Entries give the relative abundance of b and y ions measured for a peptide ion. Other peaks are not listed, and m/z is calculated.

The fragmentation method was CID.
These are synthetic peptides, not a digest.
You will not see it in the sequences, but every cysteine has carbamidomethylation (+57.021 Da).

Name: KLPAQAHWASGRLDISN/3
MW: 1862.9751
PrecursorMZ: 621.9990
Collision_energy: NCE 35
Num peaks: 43
220.0928 1 y2
242.1863 3 b2
305.1896 1 b6 2+
333.1768 1 y3
339.2391 1 b3
359.1981 1 y6 2+
373.7190 2 b7 2+
410.2762 1 b4
431.2249 1 y8 2+
448.2038 1 y4
466.7434 3 y9 2+
466.7587 3 b8 2+
502.2773 4 b9 2+
538.3348 1 b5
545.7933 2 b10 2+
559.7831 2 y10 2+
561.2878 1 y5
574.3040 2 b11 2+
609.3719 1 b6
628.3126 1 y11 2+
652.3546 1 b12 2+
663.8311 1 y12 2+
708.8966 1 b13 2+
717.3890 3 y6
727.8604 1 y13 2+
746.4308 8 b7
763.3790 3 y14 2+
766.4100 4 b14 2+
774.4105 2 y7
811.9053 100 y15 2+
822.9521 8 b15 2+
861.4424 5 y8
866.4681 16 b16 2+
868.4474 25 y16 2+
932.4796 5 y9
932.5101 5 b8
1003.5472 1 b9
1090.5792 1 b10
1118.5588 2 y10
1147.6007 1 b11
1255.6178 1 y11
1326.6549 1 y12
1454.7135 1 y13

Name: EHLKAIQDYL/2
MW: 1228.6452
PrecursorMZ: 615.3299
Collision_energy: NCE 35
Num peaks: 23
267.1088 11 b2
290.1661 1 b5 2+
295.1652 17 y2
346.7081 1 b6 2+
380.1928 15 b3
410.1922 8 y3
410.7374 5 b7 2+
425.7371 1 y7 2+
468.2509 11 b8 2+
482.2791 1 y8 2+
508.2878 4 b4
538.2507 27 y4
549.7825 100 b9 2+
579.3250 5 b5
651.3348 4 y5
692.4090 22 b6
722.3719 5 y6
820.4676 18 b7
850.4669 20 y7
935.4945 17 b8
963.5510 21 y8
1098.5579 2 b9
1100.6099 1 y9

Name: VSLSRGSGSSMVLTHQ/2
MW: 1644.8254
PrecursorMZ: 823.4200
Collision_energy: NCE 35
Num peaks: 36
284.1353 32 y2
300.1918 2 b3
385.1830 30 y3
387.2238 2 b4
416.2196 2 b9 2+
480.2344 9 y9 2+
498.2671 42 y4
525.2559 5 b11 2+
543.3250 12 b5
552.2611 8 y11 2+
597.3355 20 y5
600.3464 5 b6
630.3117 6 y12 2+
631.3321 4 b13 2+
673.8277 23 y13 2+
681.8559 16 b14 2+
687.3784 17 b7
728.3760 19 y6
730.3698 14 y14 2+
744.3999 11 b8
750.3854 85 b15 2+
815.4080 100 y7
831.4319 5 b9
902.4400 4 y8
918.4639 10 b10
959.4615 6 y9
1046.4935 5 y10
1049.5044 27 b11
1103.5150 9 y11
1148.5729 59 b12
1259.6161 3 y12
1261.6569 95 b13
1346.6481 13 y13
1362.7046 94 b14
1459.7322 1 y14
1499.7634 6 b15

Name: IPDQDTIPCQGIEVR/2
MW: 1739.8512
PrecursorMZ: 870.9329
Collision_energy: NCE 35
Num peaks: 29
274.1874 1 y2
326.1711 1 b3
403.2299 2 y3
454.2296 1 b4
479.7424 1 y8 2+
516.3140 1 y4
536.2844 1 y9 2+
569.2566 4 b5
573.3355 3 y5
586.8082 1 y10 2+
670.3043 9 b6
701.3940 1 y6
708.3510 1 y12 2+
783.3883 15 b7
814.3909 7 y14 2+
880.4411 1 b8
958.4775 100 y8
1040.4717 1 b9
1071.5615 6 y9
1168.5303 1 b10
1172.6093 8 y10
1225.5518 1 b11
1287.6361 4 y11
1338.6359 1 b12
1415.6947 2 y12
1467.6785 2 b13
1530.7217 3 y13
1566.7468 1 b14
1627.7744 1 y14

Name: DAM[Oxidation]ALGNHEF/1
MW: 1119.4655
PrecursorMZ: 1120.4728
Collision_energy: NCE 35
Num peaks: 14
334.1067 1 b3
405.1439 3 b4
432.1878 13 y3
518.2279 4 b5
546.2307 7 y4
575.2494 2 b6
603.2521 24 y5
689.2923 2 b7
716.3362 22 y6
787.3734 25 y7
826.3512 46 b8
934.4088 11 y8
955.3938 100 b9
1005.4459 48 y9

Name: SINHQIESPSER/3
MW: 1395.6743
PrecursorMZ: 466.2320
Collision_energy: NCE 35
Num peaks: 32
175.1190 4 y1
196.1004 1 y3 2+
201.1234 20 b2
244.6268 46 y4 2+
288.1428 39 y5 2+
290.6455 1 b5 2+
304.1616 2 y2
315.1663 1 b3
347.1876 21 b6 2+
352.6641 4 y6 2+
391.1936 15 y3
409.2061 3 y7 2+
411.7089 70 b7 2+
452.2252 2 b4
455.2249 63 b8 2+
473.2354 1 y8 2+
488.2463 71 y4
503.7513 4 b9 2+
541.7649 2 y9 2+
547.2673 1 b10 2+
575.2784 100 y5
580.2838 10 b5
598.7864 89 y10 2+
611.7886 1 b11 2+
655.3284 1 y11 2+
693.3679 20 b6
704.3210 32 y6
817.4050 1 y7
822.4105 18 b7
909.4424 11 b8
945.4636 1 y8
1006.4952 1 b9